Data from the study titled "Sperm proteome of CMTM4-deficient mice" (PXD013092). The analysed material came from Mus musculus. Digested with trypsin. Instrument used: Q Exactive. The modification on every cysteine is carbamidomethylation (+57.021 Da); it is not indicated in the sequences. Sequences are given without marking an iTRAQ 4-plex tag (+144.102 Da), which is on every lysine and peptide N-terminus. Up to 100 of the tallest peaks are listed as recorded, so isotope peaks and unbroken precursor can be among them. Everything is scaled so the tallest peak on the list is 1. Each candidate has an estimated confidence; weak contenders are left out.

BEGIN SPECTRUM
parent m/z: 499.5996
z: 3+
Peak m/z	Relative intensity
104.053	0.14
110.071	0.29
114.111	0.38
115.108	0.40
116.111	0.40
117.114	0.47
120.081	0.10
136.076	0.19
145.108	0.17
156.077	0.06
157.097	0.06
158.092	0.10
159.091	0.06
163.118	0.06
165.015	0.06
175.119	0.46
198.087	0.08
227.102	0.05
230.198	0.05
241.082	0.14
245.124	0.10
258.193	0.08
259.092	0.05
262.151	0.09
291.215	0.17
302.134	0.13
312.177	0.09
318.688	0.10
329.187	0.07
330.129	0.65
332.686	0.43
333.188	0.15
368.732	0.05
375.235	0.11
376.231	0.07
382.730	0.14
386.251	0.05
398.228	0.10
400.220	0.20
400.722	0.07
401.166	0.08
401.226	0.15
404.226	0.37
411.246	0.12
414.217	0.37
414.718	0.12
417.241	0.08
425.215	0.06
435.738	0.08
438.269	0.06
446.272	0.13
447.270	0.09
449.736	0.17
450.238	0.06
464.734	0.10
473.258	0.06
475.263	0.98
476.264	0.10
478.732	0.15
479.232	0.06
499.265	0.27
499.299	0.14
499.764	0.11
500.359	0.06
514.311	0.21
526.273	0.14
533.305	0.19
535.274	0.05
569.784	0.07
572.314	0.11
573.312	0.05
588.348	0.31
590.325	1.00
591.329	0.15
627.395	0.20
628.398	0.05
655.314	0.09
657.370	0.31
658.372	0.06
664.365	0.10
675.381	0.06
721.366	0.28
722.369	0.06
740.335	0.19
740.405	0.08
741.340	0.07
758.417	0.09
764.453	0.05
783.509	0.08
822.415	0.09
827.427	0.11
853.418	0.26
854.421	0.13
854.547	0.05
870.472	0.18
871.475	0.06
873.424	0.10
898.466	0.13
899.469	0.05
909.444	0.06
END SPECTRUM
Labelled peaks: 175.119 is y1 +R, 262.151 is y2 +S, 375.235 is y3 +I, 446.272 is y4 +A, 533.305 is y5 +S, 590.325 is y6 +G, 721.366 is y7 +M, 822.415 is y8 +T, 909.444 is y9 +S, 404.226 is b3 +TSA, 475.263 is b4 +A, 588.348 is b5 +L, 675.381 is b6 +S, 158.092 is y1-NH3, 245.124 is y2-NH3, 572.314 is y6-H2O, 657.370 is b6-H2O, 758.417 is b7-H2O, 376.231 is a3, 447.270 is a4, 104.053 is M immonium, 145.108 is cleaved tag, 114.111 is reporter, 115.108 is reporter, 116.111 is reporter, 117.114 is reporter, 476.264 is b4 iso1, 573.312 is y6-H2O iso1, 591.329 is y6 iso1, 658.372 is b6-H2O iso1, 722.369 is y7 iso1
Candidates:
1. TSAALSTMGSAISR (near certain)
Modifications: only the fixed ones
Formula: C58[13C]3H109N18[15N]O22S
Precursor error: -1.1 ppm
Share of listed intensity explained: 46%
Cleavages seen: 11 of 13
From protein: Tumor protein D54 (Tpd52l2, Q9CYZ2)
Neutral mass: 1495.777 Da